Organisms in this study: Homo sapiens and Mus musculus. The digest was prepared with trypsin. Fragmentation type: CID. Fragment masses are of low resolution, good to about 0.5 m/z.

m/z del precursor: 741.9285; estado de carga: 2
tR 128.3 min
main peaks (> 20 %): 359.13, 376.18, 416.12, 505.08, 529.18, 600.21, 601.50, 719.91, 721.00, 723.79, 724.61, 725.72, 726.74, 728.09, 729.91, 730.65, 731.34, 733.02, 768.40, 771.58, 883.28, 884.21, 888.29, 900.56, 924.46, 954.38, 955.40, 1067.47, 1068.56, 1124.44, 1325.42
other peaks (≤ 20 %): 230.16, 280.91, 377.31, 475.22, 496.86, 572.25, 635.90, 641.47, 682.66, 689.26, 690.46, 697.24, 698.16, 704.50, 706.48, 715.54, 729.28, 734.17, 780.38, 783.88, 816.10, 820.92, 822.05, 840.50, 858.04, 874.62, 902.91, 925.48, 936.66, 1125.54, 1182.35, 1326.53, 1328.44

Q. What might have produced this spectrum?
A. [TMT6plex]-ADLAPALQDLAR, near certain

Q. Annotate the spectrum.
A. y3 359.13, b2 416.12, b3 529.18, a4 572.25, b4 600.21, b5 697.24, precursor-H2O²⁺ 733.02, b6 768.40, y8 883.28, y8 M+1 884.21, y9 954.38, y9 M+1 955.40, y10 1067.47, y10 M+1 1068.56, b9 1124.44, b9 M+1 1125.54